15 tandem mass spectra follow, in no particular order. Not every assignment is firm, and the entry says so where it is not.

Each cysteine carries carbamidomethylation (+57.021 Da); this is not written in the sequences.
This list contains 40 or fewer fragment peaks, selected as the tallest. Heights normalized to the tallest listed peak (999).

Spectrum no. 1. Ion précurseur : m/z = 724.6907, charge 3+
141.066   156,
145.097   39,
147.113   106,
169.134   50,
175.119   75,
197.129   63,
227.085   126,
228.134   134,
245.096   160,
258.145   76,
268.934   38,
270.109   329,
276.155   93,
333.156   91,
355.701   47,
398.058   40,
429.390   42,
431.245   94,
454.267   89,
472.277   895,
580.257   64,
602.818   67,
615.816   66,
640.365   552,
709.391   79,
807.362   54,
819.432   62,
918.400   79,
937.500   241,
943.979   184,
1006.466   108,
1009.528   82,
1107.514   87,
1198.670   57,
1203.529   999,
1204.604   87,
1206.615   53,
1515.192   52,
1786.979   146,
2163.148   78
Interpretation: ASEPVKEPVQTAQS[Phospho]PAPVEK
Match probability: 90%
Could also be: none
Calculated mass: 2171.0511 Da; Mass error: -0.4 ppm; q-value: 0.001; Taxon: Mus musculus; Precursor neutral mass: 2171.050 Da; Residues the ladder does not order: A1-V9, A12-Q13, P15-A16, P17-V18
Peak assignments: 472.277 -> y4 | 640.365 -> y6 | 270.109 -> b3-18 | 937.500 -> b9 | 141.066 -> b2-18 | 1786.979 -> y17-98 | 228.134 -> internal VQ | 1006.466 -> y9 | 147.113 -> y1 | 276.155 -> y2 | 454.267 -> y4-18 | 1107.514 -> y10 | 1009.528 -> y10-98 | 709.391 -> y7-98 | 918.400 -> y8-17 | 258.145 -> y2-18 | 197.129 -> internal PV | 807.362 -> y7 | 169.134 -> internal PV-28

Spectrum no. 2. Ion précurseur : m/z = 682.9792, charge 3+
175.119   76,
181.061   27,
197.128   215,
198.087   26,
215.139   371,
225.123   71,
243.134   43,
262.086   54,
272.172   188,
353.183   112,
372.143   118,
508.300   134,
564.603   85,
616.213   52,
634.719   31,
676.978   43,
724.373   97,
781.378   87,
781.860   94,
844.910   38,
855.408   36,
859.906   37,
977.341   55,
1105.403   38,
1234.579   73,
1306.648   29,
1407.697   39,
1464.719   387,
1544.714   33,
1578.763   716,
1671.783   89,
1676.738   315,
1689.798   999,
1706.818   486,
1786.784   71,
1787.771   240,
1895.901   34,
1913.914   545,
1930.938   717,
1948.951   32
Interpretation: EIQNGTLRES[Phospho]DSEHVPR
Match probability: 75%
Could also be: EIQNGT[Phospho]LRESDSEHVPR, probability 15%
Taxon: Mus musculus; Precursor neutral mass: 2045.916 Da
Peak assignments (first sequence): 1578.763 -> y14-98 | 1706.818 -> y15-98 | 1464.719 -> y13-98 | 215.139 -> a2 | 1676.738 -> y14 | 1787.771 -> y15-17 | 197.128 -> internal VP | 272.172 -> y2 | 508.300 -> y4 | 353.183 -> b3-18 | 724.373 -> y6 | 175.119 -> y1 | 225.123 -> b2-18 | 1786.784 -> y15-18 | 243.134 -> b2 | 676.978 -> parent-18(3+) | 1407.697 -> y12-98 | 1306.648 -> y11-98

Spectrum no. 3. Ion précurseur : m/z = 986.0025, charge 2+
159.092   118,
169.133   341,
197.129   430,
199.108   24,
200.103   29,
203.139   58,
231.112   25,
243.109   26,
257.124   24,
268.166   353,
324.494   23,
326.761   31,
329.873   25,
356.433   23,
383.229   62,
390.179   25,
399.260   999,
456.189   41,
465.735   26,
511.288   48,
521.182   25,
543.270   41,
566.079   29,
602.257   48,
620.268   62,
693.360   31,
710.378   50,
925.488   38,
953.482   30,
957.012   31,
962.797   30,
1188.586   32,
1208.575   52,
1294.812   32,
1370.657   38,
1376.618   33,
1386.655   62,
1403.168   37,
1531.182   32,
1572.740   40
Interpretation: QNFTEPTAIQAQGWPVAL
Match probability: 85%
Could also be: something else, probability 15%
Calculated mass: 1969.9898 Da; Mass error: +0.3 ppm; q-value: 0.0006; Precursor neutral mass: 1969.990 Da; Cleavage: one end was not made by the enzyme; Residues the ladder does not order: Q1-N2, T4-E5, P6-G13, P15-V16, A17-L18
Peak assignments: 399.260 -> y4 | 197.129 -> internal PV | 268.166 -> internal PVA | 169.133 -> internal PV-28 | 159.092 -> imm W | 383.229 -> internal PTAI | 620.268 -> b5 | 1386.655 -> b13 | 203.139 -> y2 | 511.288 -> internal PTAIQ | 602.257 -> b5-18 | 1572.740 -> b14 | 200.103 -> internal QA | 243.109 -> b2 | 390.179 -> b3 | 257.124 -> internal AQG | 199.108 -> internal PT

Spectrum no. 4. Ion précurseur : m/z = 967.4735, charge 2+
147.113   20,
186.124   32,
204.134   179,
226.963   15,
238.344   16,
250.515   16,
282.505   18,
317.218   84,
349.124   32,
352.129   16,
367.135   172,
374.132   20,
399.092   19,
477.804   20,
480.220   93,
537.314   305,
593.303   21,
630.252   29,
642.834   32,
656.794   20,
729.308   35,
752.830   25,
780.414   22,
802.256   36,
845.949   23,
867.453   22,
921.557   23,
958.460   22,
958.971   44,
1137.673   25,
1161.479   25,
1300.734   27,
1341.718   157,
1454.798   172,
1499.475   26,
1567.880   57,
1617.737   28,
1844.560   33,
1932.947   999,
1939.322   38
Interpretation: GSNDMQ[Deamidated]YQHVIETLIGK
Match probability: 70%
Could also be: GSN[Deamidated]DMQYQHVIETLIGK, probability 25%
Taxon: Mus musculus; Precursor neutral mass: 1932.932 Da
Peak assignments (first sequence): 204.134 -> y2 | 317.218 -> y3 | 958.971 -> parent-17(2+) | 186.124 -> y2-18 | 1617.737 -> b14 | 1300.734 -> y11 | 1137.673 -> y10 | 752.830 -> b13(2+) | 1161.479 -> b10 | 958.460 -> parent-18(2+) | 147.113 -> y1 | 374.132 -> b4

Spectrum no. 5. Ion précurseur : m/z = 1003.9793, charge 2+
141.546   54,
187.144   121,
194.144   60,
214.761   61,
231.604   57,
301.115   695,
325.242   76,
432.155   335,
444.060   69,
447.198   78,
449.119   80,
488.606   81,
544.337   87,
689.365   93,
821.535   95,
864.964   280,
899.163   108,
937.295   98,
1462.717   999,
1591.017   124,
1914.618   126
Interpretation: DGQMLPGEDEPLHALVTAN
Match probability: 60%
Could also be: something else, probability 40%
Precursor neutral mass: 2005.944 Da
Peak assignments: 1462.717 -> y14 | 301.115 -> b3 | 432.155 -> b4

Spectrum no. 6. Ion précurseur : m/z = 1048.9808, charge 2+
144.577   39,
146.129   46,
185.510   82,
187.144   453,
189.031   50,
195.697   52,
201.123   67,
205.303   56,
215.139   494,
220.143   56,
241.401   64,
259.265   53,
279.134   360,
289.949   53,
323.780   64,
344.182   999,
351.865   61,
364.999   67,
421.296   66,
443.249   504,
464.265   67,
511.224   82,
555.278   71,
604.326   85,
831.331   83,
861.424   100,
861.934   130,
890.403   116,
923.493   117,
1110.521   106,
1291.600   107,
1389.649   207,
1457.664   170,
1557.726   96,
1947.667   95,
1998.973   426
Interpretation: LTIDDVTPADEADYSFVPE
Match probability: 25%
Could also be: something else, probability 75%
Precursor neutral mass: 2095.947 Da
Peak assignments: 344.182 -> y3 | 443.249 -> b4 | 215.139 -> b2 | 187.144 -> a2 | 201.123 -> internal VT

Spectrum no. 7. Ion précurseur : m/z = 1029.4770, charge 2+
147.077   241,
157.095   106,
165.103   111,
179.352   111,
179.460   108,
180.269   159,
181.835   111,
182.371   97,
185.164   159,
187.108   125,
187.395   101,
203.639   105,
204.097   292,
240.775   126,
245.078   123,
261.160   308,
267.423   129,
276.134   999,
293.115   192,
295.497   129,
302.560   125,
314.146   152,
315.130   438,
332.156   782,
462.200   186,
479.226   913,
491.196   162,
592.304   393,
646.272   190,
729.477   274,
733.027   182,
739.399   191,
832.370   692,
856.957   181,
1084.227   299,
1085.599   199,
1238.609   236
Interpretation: SVDETTQAMAFDGIIFQGQ
Match probability: 90%
Could also be: none
Calculated mass: 2056.9412 Da; Mass error: -0.8 ppm; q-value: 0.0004; Taxon: Mus musculus; Precursor neutral mass: 2056.939 Da; Cleavage: one end was not made by the enzyme; Residues the ladder does not order: S1-V2, D3-A8, M9-I14
Peak assignments: 276.134 -> internal FQ | 479.226 -> y4 | 332.156 -> y3 | 832.370 -> b8 | 315.130 -> y3-17 | 592.304 -> y5 | 261.160 -> internal IF | 204.097 -> y2 | 147.077 -> y1 | 462.200 -> y4-17 | 314.146 -> y3-18 | 187.108 -> b2 | 245.078 -> internal DE

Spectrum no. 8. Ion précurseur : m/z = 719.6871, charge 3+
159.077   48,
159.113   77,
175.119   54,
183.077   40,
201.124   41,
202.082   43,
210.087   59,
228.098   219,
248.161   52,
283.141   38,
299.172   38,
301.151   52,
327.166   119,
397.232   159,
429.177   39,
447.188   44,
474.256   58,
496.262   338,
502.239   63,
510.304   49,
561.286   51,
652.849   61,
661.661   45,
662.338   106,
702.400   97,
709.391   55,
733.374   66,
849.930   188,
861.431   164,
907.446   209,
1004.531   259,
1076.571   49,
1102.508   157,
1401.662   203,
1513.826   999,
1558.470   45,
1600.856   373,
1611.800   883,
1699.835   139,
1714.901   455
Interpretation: ASSVNSPLGNKPQTLS[Phospho]PSHR
Match probability: 75%
Could also be: ASSVNSPLGNKPQT[Phospho]LSPSHR, probability 10%
Taxon: Mus musculus; Precursor neutral mass: 2156.039 Da
Peak assignments (first sequence): 1513.826 -> y14-98 | 1611.800 -> y14 | 1714.901 -> y16-98 | 1600.856 -> y15-98 | 496.262 -> y4 | 1004.531 -> y9-98 | 228.098 -> b3-18 | 1401.662 -> y12 | 849.930 -> y15(2+) | 1102.508 -> y9 | 327.166 -> b4-18 | 175.119 -> y1 | 301.151 -> internal SVN | 510.304 -> internal PLGNK | 159.077 -> b2 | 202.082 -> internal NS | 283.141 -> internal SVN-18

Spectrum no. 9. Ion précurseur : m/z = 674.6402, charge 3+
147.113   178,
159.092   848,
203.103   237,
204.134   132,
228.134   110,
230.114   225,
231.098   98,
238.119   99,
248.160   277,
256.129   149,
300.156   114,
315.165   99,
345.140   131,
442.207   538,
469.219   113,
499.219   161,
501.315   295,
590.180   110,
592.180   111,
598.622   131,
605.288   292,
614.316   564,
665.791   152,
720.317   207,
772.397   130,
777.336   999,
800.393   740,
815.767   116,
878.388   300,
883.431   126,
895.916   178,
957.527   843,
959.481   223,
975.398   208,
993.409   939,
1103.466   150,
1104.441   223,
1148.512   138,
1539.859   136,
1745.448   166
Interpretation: KTEPSAWTQDTGDTNAN[Deamidated]GK
Match probability: 85%
Could also be: KTEPSAWTQDTGDTN[Deamidated]ANGK, probability 10%
Calculated mass: 2020.8974 Da; Mass error: +0.7 ppm; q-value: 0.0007; Taxon: Mus musculus; Precursor neutral mass: 2020.899 Da; Residues the ladder does not order: K1-A6, T8-Q9, T14-N17
Peak assignments (first sequence): 777.336 -> y8 | 993.409 -> y10 | 159.092 -> imm W | 800.393 -> b7 | 614.316 -> b6 | 442.207 -> internal PSAW | 878.388 -> y9 | 605.288 -> y6 | 203.103 -> internal TE-28 | 230.114 -> internal TQ | 1104.441 -> y11-17 | 975.398 -> y10-18 | 720.317 -> y7 | 147.113 -> y1 | 1103.466 -> y11-18 | 256.129 -> internal PSA | 204.134 -> y2 | 345.140 -> internal TQD | 772.397 -> a7 | 883.431 -> b8-18 | 238.119 -> internal PSA-18 | 231.098 -> internal TE

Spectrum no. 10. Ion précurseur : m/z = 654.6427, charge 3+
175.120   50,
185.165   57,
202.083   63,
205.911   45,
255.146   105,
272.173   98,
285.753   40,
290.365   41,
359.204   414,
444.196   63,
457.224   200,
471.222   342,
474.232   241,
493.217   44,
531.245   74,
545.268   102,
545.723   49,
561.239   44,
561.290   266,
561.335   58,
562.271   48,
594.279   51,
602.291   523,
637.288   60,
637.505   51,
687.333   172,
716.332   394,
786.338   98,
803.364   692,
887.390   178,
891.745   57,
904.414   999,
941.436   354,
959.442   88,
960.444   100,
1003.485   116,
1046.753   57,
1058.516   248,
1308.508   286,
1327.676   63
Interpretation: KGTEN[Deamidated]GVNGTVTSNGADSPR
Match probability: 95%
Could also be: none
Calculated mass: 1960.9086 Da; Mass error: -1.2 ppm; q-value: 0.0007; Taxon: Mus musculus; Precursor neutral mass: 1960.906 Da; Residues the ladder does not order: K1-N5, G6-V7, N8-T10
Peak assignments: 904.414 -> y9 | 803.364 -> y8 | 602.291 -> y6 | 359.204 -> y3 | 716.332 -> y7 | 941.436 -> b10-18 | 471.222 -> b10-18(2+) | 1058.516 -> b11 | 474.232 -> y4 | 887.390 -> y9-17 | 687.333 -> b7 | 1003.485 -> y10 | 255.146 -> y2-17 | 545.268 -> y5 | 960.444 -> b10 iso1 | 786.338 -> y8-17 | 272.173 -> y2 | 959.442 -> b10 | 531.245 -> b5 | 202.083 -> internal SN | 444.196 -> y9-17(2+) | 175.120 -> y1

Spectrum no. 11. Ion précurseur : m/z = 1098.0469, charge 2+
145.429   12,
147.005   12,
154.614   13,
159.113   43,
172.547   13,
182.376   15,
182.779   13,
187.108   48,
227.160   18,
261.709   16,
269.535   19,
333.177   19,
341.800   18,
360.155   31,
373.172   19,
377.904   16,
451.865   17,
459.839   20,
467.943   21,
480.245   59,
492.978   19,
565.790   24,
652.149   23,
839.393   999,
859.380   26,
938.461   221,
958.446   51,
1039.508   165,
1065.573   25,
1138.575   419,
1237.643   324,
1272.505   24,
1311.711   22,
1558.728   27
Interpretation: SVLGSDANDVVVTVPFDFGEK
Match probability: 90%
Could also be: none
Calculated mass: 2194.0794 Da; Mass error: -0.1 ppm; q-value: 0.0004; Taxon: Mus musculus; Precursor neutral mass: 2194.079 Da; Cleavage: one end was not made by the enzyme; Residues the ladder does not order: S1-V2, L3-D9, P15-D17, G19-K21
Peak assignments: 839.393 -> y7 | 1138.575 -> y10 | 1237.643 -> y11 | 938.461 -> y8 | 1039.508 -> y9 | 480.245 -> y4 | 958.446 -> b10 | 187.108 -> b2 | 159.113 -> a2 | 360.155 -> internal PFD | 859.380 -> b9 | 373.172 -> internal LGSD | 333.177 -> y3

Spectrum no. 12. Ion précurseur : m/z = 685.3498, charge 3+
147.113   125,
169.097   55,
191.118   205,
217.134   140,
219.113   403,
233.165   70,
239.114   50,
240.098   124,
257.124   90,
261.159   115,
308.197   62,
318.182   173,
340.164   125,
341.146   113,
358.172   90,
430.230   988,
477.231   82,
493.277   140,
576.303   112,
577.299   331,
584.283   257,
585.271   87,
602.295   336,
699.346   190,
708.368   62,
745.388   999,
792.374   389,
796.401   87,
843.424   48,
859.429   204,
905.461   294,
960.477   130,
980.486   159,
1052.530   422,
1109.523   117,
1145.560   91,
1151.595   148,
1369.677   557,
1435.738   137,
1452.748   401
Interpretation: QQTPFPPLGQTNPAFPGEK
Match probability: 99%
Could also be: none
Calculated mass: 2053.0269 Da; Mass error: +0.3 ppm; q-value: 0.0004; Taxon: Mus musculus; Precursor neutral mass: 2053.028 Da; Cleavage: one end was not made by the enzyme; Residues the ladder does not order: P4-F5, G9-Q10, P13-A14, P16-E18
Peak assignments: 745.388 -> y7 | 430.230 -> y4 | 219.113 -> internal AF | 1452.748 -> y14 | 602.295 -> b5 | 577.299 -> y5 | 584.283 -> b5-18 | 191.118 -> internal AF-28 | 859.429 -> y8 | 699.346 -> b6 | 493.277 -> internal PPLGQ | 960.477 -> y9 | 147.113 -> y1 | 340.164 -> b3-18 | 240.098 -> b2-17 | 341.146 -> b3-17 | 1145.560 -> y11 | 257.124 -> b2 | 358.172 -> b3 | 585.271 -> b5-17 | 796.401 -> b7 | 308.197 -> internal PPL | 169.097 -> internal PA | 239.114 -> b2-18

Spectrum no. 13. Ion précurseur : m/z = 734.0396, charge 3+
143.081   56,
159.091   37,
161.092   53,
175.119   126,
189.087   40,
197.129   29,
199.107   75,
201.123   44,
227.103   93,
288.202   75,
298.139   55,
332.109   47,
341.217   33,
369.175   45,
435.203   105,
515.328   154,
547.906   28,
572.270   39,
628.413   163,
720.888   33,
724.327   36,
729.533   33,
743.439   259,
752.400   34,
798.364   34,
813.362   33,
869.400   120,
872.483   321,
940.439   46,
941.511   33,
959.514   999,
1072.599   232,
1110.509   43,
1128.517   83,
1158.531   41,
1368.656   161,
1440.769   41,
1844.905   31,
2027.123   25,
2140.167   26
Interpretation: STPTTNGTPEAALSEDINLIR
Match probability: 99%
Could also be: none
Calculated mass: 2199.1019 Da; Mass error: -2.2 ppm; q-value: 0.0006; Taxon: Mus musculus; Precursor neutral mass: 2199.097 Da; Cleavage: one end was not made by the enzyme; Residues the ladder does not order: S1-T2, P3-T8, P9-A12, N18-L19
Peak assignments: 959.514 -> y8 | 872.483 -> y7 | 743.439 -> y6 | 1072.599 -> y9 | 628.413 -> y5 | 515.328 -> y4 | 175.119 -> y1 | 227.103 -> internal PE | 1128.517 -> b12 | 288.202 -> y2 | 199.107 -> internal TP | 143.081 -> internal AA | 298.139 -> internal PEA | 161.092 -> a2 | 332.109 -> internal SED | 369.175 -> b4-18 | 201.123 -> internal LS | 1110.509 -> b12-18 | 1440.769 -> y13 | 189.087 -> b2 | 572.270 -> internal PTTNGT | 341.217 -> internal INL | 720.888 -> y13(2+) | 941.511 -> y8-18

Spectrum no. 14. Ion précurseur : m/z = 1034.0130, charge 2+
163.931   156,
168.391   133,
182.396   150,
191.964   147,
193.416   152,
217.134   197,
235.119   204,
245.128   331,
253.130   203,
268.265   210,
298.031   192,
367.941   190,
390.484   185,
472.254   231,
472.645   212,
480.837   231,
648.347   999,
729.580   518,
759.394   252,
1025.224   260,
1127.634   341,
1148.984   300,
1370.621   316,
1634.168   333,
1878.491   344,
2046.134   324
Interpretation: NLPFLIDGYEEQPGLQPH
Match probability: 60%
Could also be: something else, probability 40%
Precursor neutral mass: 2066.011 Da
Peak assignments: 648.347 -> y6 | 472.254 -> b4 | 235.119 -> y2-18 | 253.130 -> y2

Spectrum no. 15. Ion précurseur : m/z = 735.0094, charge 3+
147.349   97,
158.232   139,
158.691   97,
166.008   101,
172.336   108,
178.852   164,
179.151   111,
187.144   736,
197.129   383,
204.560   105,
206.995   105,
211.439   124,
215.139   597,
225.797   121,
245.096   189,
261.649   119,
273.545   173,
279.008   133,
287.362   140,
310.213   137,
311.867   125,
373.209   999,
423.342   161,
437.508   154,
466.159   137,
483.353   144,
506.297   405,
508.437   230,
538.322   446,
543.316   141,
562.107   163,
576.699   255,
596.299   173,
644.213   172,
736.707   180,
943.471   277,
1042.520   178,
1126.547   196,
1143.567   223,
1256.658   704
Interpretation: PVIVEPM[Oxidation]EQFDDEDGLPEK
Match probability: 65%
Could also be: PVIVEP[Oxidation]MEQFDDEDGLPEK, probability 10%; something else, probability 25%
Precursor neutral mass: 2202.006 Da
Peak assignments (first sequence): 373.209 -> y3 | 538.322 -> b5 | 197.129 -> b2 | 543.316 -> y5 | 310.213 -> b3

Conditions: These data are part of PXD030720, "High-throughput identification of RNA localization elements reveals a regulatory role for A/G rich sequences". The biological source of the sample is Mus musculus. The study identifies RNA sequence elements in mouse 3′ UTRs that direct transcripts to neurites, using a massively parallel reporter assay in neuronal cell lines. Proteins binding the identified localization elements were found by pull-down with desthiobiotinylated RNA probes from lysates of differentiated CAD or N2a cells, followed by LC-MS/MS. The proteins underwent trypsin digestion. Measurements were performed with Q Exactive HF as the instrument. Charge deconvolution was applied to those fragments whose charge was readable.